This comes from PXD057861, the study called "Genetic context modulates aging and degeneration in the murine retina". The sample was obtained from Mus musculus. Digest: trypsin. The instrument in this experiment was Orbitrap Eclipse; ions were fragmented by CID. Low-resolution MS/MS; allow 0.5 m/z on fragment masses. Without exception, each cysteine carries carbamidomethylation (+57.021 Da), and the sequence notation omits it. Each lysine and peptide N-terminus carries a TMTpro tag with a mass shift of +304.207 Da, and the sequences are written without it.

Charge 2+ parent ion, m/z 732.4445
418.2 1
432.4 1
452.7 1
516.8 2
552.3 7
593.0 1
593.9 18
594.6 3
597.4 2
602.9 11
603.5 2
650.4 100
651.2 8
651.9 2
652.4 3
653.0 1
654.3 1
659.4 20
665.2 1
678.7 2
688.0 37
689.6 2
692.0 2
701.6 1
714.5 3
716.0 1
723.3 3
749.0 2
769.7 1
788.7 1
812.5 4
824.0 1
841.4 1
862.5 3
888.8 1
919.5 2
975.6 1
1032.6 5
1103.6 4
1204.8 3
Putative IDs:
#1 IAYPLGLATLGA (prob. 0.90)
Mods: only the fixed ones | Theoretical neutral mass: 1462.8720 Da | Matched intensity: 10% | Bonds covered: 6 of 11 | From protein: MICOS complex subunit Mic27 (Apool, Q78IK4) | Organism: Mus musculus | Observed mass: 1462.874 Da
Labelled peaks:
812.5: y9
652.4: b3 +IAY
862.5: b5 +PL
919.5: b6 +G
1032.6: b7 +L
1103.6: b8 +A
1204.8: b9 +T
723.3: precursor-H2O^2